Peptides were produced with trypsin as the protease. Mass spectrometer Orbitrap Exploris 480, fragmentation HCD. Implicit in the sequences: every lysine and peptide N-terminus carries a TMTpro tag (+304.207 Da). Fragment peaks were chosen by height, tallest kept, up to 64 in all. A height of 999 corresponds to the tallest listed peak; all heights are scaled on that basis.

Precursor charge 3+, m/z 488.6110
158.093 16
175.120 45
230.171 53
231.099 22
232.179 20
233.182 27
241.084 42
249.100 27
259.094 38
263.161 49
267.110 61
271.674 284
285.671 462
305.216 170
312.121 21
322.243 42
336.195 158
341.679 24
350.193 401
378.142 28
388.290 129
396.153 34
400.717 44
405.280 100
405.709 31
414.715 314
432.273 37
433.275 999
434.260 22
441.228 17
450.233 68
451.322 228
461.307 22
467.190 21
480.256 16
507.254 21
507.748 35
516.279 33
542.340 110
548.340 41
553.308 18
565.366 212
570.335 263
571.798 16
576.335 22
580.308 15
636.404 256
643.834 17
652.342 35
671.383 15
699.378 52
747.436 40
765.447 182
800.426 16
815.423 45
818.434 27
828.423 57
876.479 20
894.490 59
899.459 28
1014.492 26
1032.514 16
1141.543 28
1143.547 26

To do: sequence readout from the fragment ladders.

The neutral mass of the precursor (m/z 488.6110, 3+) is 1462.811 Da.

Reading the y ions from the C-terminus, with water plus a proton (19.018) as the start:
y1 451.322: +432.304 = K(+304.21)
y2 565.366: +114.044 = N
y3 636.404: +71.038 = A
y4 765.447: +129.043 = E
y5 894.490: +129.043 = E
The gap from the last y ion to the whole peptide (MH+) is 569.33, which corresponds to possibly H + Q, after taking off the terminal +304.21

b fragments, read from the N-terminus, starting with one proton (1.007):
b1 433.275: +432.268 = Q with the terminal +304.21
b2 570.335: +137.060 = H
b3 699.378: +129.043 = E
b4 828.423: +129.045 = E
b5 899.459: +71.036 = A
Step from the last b ion to MH+ less water: 546.35 = possibly K(+304.21) + N

With a calculated mass of 1462.803 Da, QHEEANK is the matched peptide.

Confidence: high
Peak assignments:
y1	451.322
y2	565.366
y3	636.404
y4	765.447
y5	894.490
y6 2+	516.279
b1	433.275
b2	570.335
b2 2+	285.671
b3	699.378
b3 2+	350.193
b4	828.423
b4 2+	414.715
b5	899.459
b5 2+	450.233
b6 2+	507.254
y2-NH3	548.340
y4-H2O	747.436
y5-H2O	876.479
b2-NH3	553.308
b3-NH3 2+	341.679
b4-H2O 2+	405.709
b5-H2O 2+	441.228
a1	405.280
a2	542.340
a3	671.383
a4	800.426
internal-EE-CO	231.099
internal-EE-H2O	241.084
internal-HE-H2O	249.100
internal-EE	259.094
internal-HE	267.110
internal-HEE-H2O	378.142
internal-HEE	396.153
internal-HEEA	467.190
cleaved tag	305.216